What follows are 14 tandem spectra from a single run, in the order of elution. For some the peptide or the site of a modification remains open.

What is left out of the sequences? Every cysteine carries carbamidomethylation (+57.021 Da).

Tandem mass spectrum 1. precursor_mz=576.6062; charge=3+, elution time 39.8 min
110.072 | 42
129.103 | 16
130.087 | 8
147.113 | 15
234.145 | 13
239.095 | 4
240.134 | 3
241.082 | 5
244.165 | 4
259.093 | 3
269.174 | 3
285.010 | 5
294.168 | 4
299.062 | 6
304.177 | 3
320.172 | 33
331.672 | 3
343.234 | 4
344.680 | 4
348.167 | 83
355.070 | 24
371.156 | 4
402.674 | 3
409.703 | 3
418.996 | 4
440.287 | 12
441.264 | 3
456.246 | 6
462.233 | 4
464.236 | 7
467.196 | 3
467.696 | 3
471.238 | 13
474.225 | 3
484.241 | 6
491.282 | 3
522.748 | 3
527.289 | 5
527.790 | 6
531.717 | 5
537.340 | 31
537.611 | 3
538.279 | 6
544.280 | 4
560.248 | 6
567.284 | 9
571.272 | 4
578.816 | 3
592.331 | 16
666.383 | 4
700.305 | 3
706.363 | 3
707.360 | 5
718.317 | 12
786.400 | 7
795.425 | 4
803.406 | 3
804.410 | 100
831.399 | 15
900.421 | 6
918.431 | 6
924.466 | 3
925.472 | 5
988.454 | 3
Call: RHTS[Phospho]LEEEEPPPVK
Certainty: 60%
Alternative assignments: RHT[Phospho]SLEEEEPPPVK (35%)
Peak identities (best match): y1 (147.113) | y3 (343.234) | y4 (440.287) | y5 (537.340) | y5 2+ (269.174) | y6 (666.383) | y7 (795.425) | y8 (924.466) | b2 (294.168) | b6 2+ (402.674) | b7 2+ (467.196) | b8 2+ (531.717) | y1-H2O (129.103) | y1-NH3 (130.087) | b4-H3PO4 (464.236) | b6-H3PO4 (706.363) | imm(H) (110.072) | b7 2+ M+1 (467.696)

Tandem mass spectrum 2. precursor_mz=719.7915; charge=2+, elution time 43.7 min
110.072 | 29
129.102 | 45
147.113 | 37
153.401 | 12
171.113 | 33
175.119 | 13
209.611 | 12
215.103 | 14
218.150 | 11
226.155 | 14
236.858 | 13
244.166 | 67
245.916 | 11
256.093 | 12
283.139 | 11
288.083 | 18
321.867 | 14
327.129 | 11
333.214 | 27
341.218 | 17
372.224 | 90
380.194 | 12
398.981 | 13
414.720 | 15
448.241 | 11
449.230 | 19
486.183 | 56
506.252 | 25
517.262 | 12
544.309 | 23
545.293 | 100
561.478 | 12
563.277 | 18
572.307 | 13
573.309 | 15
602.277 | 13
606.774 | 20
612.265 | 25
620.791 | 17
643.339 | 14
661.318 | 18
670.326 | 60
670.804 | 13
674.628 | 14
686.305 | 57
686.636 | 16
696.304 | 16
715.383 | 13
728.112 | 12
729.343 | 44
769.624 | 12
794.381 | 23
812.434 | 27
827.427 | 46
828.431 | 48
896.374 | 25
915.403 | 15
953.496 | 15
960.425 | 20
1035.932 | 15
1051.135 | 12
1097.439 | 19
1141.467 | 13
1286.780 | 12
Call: GAVS[Phospho]EGEPDTGDPK
Certainty: 90%
Alternative assignments: none
Calculated mass: 1437.5661 Da
Mass error: +1.6 ppm
Peak identities: y1 (147.113) | y2 (244.166) | y5 (517.262) | y7 (729.343) | y9 (915.403) | y1-H2O (129.102) | y2-H2O (226.155) | y12-H3PO4 2+ (606.774) | b7-H3PO4 (612.265) | b12-H3PO4 (1097.439) | prec-H3PO4 2+ (670.804)

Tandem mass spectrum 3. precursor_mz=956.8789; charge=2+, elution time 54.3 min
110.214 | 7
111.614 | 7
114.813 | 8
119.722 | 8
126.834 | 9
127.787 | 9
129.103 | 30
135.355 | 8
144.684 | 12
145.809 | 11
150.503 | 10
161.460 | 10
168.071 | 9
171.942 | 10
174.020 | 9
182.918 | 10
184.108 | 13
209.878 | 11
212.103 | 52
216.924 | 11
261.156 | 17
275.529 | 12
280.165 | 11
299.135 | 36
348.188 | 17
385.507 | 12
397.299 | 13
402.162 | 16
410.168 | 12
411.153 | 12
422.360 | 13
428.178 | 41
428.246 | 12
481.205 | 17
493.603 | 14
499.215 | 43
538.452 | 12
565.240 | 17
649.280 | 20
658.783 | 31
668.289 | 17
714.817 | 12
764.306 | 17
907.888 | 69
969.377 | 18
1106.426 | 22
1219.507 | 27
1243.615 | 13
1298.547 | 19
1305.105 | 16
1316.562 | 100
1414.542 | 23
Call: PNSEAPLS[Phospho]GSEDADDSNK
Certainty: 90%
Alternative assignments: none
Calculated mass: 1911.7371 Da
Mass error: +3.2 ppm
Peak identities: y2 (261.156) | y3 (348.188) | y6 (649.280) | y7 (764.306) | y13 (1414.542) | b2 (212.103) | b3 (299.135) | b4 (428.178) | b5 (499.215) | y1-H2O (129.103) | y11-H3PO4 (1106.426) | y12-H3PO4 (1219.507) | y13-H3PO4 (1316.562) | y13-H3PO4 2+ (658.783) | b4-H2O (410.168) | b4-NH3 (411.153) | b5-H2O (481.205) | a2 (184.108) | prec-H3PO4 2+ (907.888) | internal NSEA (402.162)

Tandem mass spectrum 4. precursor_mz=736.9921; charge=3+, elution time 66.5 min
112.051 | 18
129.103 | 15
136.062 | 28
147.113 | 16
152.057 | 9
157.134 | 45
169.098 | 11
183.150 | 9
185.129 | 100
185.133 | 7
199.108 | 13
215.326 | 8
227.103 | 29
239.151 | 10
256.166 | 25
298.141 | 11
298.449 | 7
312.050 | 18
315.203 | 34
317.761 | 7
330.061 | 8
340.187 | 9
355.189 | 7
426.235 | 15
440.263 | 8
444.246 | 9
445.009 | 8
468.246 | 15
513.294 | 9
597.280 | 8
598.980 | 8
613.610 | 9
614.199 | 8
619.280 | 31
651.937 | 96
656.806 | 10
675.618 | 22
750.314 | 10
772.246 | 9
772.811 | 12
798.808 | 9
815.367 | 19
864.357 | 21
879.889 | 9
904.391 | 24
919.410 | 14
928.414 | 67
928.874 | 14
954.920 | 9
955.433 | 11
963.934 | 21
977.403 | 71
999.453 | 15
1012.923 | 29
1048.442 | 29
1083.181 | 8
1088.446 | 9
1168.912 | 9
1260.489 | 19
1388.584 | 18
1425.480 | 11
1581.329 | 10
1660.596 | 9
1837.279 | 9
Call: IAAPELQKGDS[Phospho]DSEEDEPAK
Certainty: 95%
Alternative assignments: none
Calculated mass: 2207.9471 Da
Mass error: +3.3 ppm
Peak identities: y1 (147.113) | y3 (315.203) | y4 (444.246) | y8 (904.391) | y15 2+ (864.357) | y16 2+ (928.874) | y17 2+ (977.403) | y17 3+ (651.937) | y18 2+ (1012.923) | y18 3+ (675.618) | y19 2+ (1048.442) | b2 (185.129) | b3 (256.166) | y1-H2O (129.103) | y4-H2O (426.235) | y10-H3PO4 (1088.446) | y12-H3PO4 (1260.489) | y13-H3PO4 (1388.584) | y14-H2O 2+ (798.808) | y15-H3PO4 2+ (815.367) | y16-H3PO4 2+ (879.889) | y17-H3PO4 2+ (928.414) | y18-H3PO4 2+ (963.934) | y19-H3PO4 2+ (999.453) | a2 (157.134) | internal AP (169.098) | internal PE-CO (199.108) | internal PE (227.103) | internal APE (298.141) | internal PEL (340.187) | internal PELQ (468.246)

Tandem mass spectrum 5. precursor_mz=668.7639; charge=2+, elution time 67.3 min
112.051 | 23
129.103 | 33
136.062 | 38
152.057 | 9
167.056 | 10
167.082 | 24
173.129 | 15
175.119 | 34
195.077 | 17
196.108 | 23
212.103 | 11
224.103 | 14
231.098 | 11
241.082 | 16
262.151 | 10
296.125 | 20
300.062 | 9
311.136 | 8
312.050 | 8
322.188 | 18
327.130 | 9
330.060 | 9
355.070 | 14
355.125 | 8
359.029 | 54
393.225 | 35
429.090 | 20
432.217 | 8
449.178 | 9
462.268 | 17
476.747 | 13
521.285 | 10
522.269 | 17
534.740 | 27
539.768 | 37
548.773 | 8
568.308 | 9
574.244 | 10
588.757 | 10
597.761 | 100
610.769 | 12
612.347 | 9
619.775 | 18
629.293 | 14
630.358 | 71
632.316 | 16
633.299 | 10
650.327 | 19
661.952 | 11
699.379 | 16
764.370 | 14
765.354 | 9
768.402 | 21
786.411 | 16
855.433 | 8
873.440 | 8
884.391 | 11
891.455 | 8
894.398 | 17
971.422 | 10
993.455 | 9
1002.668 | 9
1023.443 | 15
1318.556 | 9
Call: TS[Phospho]PSSS[Phospho]PASLSR
Certainty: 85%
Alternative assignments: T[Phospho]SPSSS[Phospho]PASLSR (10%)
Calculated mass: 1335.5109 Da
Mass error: +1.8 ppm
Peak identities (best match): y1 (175.119) | y2 (262.151) | y4 (462.268) | y6 (630.358) | y8 (884.391) | y9 (971.422) | y10 2+ (534.740) | y6-H2O (612.347) | y7-H3PO4 (699.379) | y8-H3PO4 (786.411) | y9-H3PO4 (873.440) | prec-H3PO4 2+ (619.775)

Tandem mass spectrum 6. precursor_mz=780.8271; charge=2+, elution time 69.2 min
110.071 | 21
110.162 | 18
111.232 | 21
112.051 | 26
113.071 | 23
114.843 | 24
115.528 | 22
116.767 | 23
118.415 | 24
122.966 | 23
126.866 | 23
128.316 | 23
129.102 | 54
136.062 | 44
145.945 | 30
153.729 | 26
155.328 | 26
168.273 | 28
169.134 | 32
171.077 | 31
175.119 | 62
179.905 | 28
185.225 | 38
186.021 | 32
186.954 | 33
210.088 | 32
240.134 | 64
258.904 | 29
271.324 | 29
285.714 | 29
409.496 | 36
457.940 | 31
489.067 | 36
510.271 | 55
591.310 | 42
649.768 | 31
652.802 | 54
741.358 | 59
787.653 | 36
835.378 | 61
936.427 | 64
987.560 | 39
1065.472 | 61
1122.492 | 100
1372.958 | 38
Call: ASS[Phospho]LGETDESSELR
Certainty: 80%
Alternative assignments: AS[Phospho]SLGETDESSELR (15%)
Peak identities (best match): y1 (175.119) | y5 (591.310) | y7 (835.378) | y8 (936.427) | y9 (1065.472) | y10 (1122.492) | y12-H3PO4 2+ (652.802)

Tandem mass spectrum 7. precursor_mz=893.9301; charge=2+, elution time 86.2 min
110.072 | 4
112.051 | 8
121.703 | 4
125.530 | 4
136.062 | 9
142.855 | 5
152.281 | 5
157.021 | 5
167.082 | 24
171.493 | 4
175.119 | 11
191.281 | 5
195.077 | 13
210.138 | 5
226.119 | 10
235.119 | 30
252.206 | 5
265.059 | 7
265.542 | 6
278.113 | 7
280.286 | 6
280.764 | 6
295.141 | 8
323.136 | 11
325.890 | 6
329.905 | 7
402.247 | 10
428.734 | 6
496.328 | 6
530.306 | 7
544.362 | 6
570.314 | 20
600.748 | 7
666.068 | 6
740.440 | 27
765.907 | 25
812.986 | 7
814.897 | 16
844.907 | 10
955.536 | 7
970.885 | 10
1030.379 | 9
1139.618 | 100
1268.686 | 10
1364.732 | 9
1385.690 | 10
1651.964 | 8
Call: ASPS[Phospho]PQPSSQPLQINR
Certainty: 99%
Alternative assignments: none
Calculated mass: 1785.8411 Da
Mass error: +2.6 ppm
Peak identities: y1 (175.119) | y3 (402.247) | y4 (530.306) | y6 (740.440) | y8 (955.536) | y10 (1139.618) | y10 2+ (570.314) | y12 (1364.732) | y14 2+ (814.897) | y14-H3PO4 2+ (765.907) | internal PQ (226.119) | internal PS[Phospho] (265.059)

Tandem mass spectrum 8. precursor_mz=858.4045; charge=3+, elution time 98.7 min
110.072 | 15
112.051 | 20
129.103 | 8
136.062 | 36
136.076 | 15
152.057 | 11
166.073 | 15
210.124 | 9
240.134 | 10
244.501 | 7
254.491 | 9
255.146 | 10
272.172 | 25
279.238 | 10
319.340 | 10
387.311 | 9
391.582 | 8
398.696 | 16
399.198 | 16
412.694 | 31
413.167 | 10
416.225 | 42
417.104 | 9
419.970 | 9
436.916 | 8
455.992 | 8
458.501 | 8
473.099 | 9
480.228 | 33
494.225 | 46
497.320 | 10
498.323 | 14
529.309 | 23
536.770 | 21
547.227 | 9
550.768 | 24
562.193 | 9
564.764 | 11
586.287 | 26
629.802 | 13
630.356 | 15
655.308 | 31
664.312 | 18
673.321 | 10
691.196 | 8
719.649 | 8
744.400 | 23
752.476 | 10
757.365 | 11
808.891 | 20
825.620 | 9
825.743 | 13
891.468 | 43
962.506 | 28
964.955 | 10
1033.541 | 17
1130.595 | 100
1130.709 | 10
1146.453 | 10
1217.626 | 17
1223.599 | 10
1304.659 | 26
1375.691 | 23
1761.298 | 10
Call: ASPQHS[Phospho]PHYLASSPAAFNTLPSGR
Certainty: 65%
Alternative assignments: AS[Phospho]PQHSPHYLASSPAAFNTLPSGR (35%)
Peak identities (best match): y4 (416.225) | y5 (529.309) | y6 (630.356) | y7 (744.400) | y8 (891.468) | y9 (962.506) | y10 (1033.541) | y11 (1130.595) | y12 (1217.626) | y13 (1304.659) | y14 (1375.691) | y4-NH3 (399.198) | b8-H3PO4 2+ (412.694) | b9-H3PO4 2+ (494.225) | b10-H3PO4 2+ (550.768) | b11-H3PO4 2+ (586.287) | b12-H3PO4 2+ (629.802) | b13-H3PO4 2+ (673.321) | b15-H3PO4 2+ (757.365) | prec-H3PO4 3+ (825.743) | internal PAA (240.134) | imm(H) (110.072) | imm(Y) (136.076)

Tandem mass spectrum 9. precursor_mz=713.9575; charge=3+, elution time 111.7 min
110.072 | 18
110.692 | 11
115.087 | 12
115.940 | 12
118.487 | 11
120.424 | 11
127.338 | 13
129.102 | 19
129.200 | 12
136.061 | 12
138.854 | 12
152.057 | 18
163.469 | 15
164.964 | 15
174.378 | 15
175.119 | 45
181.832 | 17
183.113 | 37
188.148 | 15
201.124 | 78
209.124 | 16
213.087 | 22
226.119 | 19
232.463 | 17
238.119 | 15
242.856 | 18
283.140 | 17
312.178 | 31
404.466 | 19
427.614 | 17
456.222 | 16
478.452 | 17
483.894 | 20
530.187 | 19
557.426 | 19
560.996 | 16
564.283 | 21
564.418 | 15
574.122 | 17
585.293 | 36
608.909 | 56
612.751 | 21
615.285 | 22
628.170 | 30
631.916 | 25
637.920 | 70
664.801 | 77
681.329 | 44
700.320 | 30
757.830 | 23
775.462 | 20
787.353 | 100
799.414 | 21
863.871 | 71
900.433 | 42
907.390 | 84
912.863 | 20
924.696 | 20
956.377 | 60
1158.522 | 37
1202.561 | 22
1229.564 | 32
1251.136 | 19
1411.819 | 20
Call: EVSPDS[Phospho]SEAEELSDCLHR
Certainty: 70%
Alternative assignments: EVSPDSS[Phospho]EAEELSDCLHR (25%)
Peak identities (best match): y1 (175.119) | y2 (312.178) | y4 (585.293) | y5 (700.320) | y6 (787.353) | y7 (900.433) | y9 (1158.522) | y10 (1229.564) | y10 2+ (615.285) | y15 2+ (912.863) | y15 3+ (608.909) | y16 2+ (956.377) | y16 3+ (637.920) | y13-H3PO4 2+ (757.830) | y15-H3PO4 2+ (863.871) | y16-H3PO4 2+ (907.390) | a2 (201.124) | internal PD (213.087) | imm(H) (110.072)

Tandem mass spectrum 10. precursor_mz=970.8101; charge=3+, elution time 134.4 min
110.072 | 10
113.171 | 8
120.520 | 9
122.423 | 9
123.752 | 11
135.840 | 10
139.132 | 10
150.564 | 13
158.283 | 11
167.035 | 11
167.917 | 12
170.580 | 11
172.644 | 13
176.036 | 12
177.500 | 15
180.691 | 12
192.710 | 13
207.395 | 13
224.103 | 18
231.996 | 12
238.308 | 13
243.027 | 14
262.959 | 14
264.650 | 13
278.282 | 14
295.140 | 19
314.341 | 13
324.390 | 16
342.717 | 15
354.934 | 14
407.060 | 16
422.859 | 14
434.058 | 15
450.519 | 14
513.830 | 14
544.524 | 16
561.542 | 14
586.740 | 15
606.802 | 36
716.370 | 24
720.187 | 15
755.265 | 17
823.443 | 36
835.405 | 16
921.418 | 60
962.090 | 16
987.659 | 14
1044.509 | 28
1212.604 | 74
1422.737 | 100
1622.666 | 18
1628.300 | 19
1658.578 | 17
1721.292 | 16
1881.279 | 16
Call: RQS[Phospho]AGDLLPSAGPSAPLPAAEQGPGGTTAR
Certainty: 60%
Alternative assignments: none
Peak identities: y8 (716.370) | y11 (1044.509) | y13 (1212.604) | y13 2+ (606.802) | y15 (1422.737) | b8 (921.418) | b8-H3PO4 (823.443)

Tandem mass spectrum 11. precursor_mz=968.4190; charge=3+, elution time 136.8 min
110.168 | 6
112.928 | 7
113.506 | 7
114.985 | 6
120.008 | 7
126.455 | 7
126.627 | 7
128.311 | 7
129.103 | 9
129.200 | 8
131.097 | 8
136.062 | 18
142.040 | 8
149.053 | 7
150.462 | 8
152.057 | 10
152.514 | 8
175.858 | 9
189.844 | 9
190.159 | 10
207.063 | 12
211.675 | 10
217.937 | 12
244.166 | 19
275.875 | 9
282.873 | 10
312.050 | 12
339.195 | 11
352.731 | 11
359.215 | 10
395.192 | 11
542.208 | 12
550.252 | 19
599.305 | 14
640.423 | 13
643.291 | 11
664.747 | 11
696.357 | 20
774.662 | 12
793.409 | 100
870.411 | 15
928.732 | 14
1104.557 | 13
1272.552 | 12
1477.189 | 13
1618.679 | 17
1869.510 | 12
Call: SSDAPFGHQFSEEAAGPLS[Phospho]DPPPEEPK
Certainty: 60%
Alternative assignments: none
Peak identities: y2 (244.166) | y5 (599.305) | y6 (696.357) | y7 (793.409) | y11 2+ (643.291) | b16 (1618.679) | y1-H2O (129.103) | internal PPPEE (550.252)

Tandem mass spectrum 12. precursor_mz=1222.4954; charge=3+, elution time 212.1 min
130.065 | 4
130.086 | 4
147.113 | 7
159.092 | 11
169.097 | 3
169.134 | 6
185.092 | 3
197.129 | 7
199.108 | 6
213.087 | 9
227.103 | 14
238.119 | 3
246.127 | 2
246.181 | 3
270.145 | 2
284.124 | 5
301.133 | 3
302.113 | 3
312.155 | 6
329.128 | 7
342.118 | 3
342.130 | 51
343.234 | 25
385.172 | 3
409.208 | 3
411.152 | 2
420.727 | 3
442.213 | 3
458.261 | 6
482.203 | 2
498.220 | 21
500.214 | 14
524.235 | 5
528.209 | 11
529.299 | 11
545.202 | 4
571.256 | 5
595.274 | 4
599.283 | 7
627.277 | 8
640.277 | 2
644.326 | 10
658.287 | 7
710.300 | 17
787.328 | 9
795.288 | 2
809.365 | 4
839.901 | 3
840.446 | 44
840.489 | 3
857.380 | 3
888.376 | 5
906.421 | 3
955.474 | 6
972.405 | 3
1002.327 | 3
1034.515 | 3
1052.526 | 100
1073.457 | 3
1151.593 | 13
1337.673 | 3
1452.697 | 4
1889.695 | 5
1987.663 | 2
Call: TDPACLETGQDS[Phospho]EDDSGEPEDWVPDPVDADPVK
Certainty: 50%
Alternative assignments: TDPACLETGQDSEDDS[Phospho]GEPEDWVPDPVDADPVK (45%)
Peak identities (best match): y1 (147.113) | y2 (246.181) | y3 (343.234) | y4 (458.261) | y5 (529.299) | y6 (644.326) | y8 (840.446) | y8 2+ (420.727) | y9 (955.474) | y10 (1052.526) | y11 (1151.593) | y12 (1337.673) | y13 (1452.697) | y15 2+ (839.901) | b4 (385.172) | b5 (545.202) | b6 (658.287) | b7 (787.328) | b8 (888.376) | b10 (1073.457) | b18 (1987.663) | y1-NH3 (130.086) | y10-H2O (1034.515) | b6-H2O (640.277) | b18-H3PO4 (1889.695) | internal PA (169.097) | internal VP-CO (169.134) | internal DP-CO (185.092) | internal VP (197.129) | internal EP-CO (199.108) | internal DP (213.087) | internal EP (227.103) | internal DPA (284.124) | internal DW (302.113) | internal VPD (312.155) | internal PAC (329.128) | internal PED (342.130) | internal VPDP (409.208) | internal PACL (442.213) | internal PVDAD (498.220) | internal PDPVD (524.235) | internal PEDW (528.209) | internal PACLE (571.256) | internal PDPVDA (595.274) | internal PEDWV (627.277) | imm(W) (159.092)

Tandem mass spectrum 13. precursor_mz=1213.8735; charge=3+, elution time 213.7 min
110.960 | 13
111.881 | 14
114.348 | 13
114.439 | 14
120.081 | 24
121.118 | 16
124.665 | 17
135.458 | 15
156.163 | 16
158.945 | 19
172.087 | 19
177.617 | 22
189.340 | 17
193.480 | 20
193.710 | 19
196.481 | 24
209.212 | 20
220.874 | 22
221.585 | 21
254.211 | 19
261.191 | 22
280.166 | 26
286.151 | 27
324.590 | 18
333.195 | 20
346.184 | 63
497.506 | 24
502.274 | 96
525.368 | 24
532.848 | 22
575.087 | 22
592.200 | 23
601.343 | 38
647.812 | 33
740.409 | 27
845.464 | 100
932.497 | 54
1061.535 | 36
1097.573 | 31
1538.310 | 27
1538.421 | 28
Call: ERPPFIDLETFNAGSDAGSDS[Phospho]EYESPFVGVGNR
Certainty: 30%
Alternative assignments: ERPPFIDLETFNAGS[Phospho]DAGSDSEYESPFVGVGNR (20%); ERPPFIDLETFNAGSDAGS[Phospho]DSEYESPFVGVGNR (20%); ERPPFIDLET[Phospho]FNAGSDAGSDSEYESPFVGVGNR (15%)
Peak identities (best match): y3 (346.184) | y5 (502.274) | y6 (601.343) | y8 (845.464) | y9 (932.497) | y10 (1061.535) | b2 (286.151) | b6 (740.409) | b9 (1097.573) | imm(F) (120.081)

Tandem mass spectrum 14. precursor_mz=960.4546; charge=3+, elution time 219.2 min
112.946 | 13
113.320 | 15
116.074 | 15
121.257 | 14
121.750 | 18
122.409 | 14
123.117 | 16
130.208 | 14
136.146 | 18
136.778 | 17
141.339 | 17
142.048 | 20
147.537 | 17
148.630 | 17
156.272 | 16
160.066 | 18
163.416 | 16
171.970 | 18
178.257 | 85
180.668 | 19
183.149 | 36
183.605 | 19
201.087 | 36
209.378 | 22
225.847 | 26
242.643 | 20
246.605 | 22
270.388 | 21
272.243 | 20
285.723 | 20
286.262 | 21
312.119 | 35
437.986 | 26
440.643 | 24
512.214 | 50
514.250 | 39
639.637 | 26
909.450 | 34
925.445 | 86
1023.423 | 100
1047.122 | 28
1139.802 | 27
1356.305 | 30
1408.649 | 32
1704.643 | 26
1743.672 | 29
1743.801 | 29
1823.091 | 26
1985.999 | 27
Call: EAEALLQSMGLTTDSPIVPPPM[Oxidation]S[Phospho]PSSK
Certainty: 30%
Alternative assignments: EAEALLQSMGLTTDSPIVPPPM[Oxidation]SPS[Phospho]SK (15%); EAEALLQSMGLTTDSPIVPPPM[Oxidation]SPSS[Phospho]K (10%)
Peak identities (best match): y9 (1023.423) | y9 2+ (512.214) | y17 2+ (925.445) | b2 (201.087) | b5 (514.250) | b3-H2O (312.119)

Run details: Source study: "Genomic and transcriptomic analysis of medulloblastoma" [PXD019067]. Source organism: Mus musculus. Sample conditions: material: cerebellar neural progenitor cells (primary culture); extract: phosphopeptides. The peptides result from digestion with trypsin. Instrument used: LTQ Orbitrap Elite.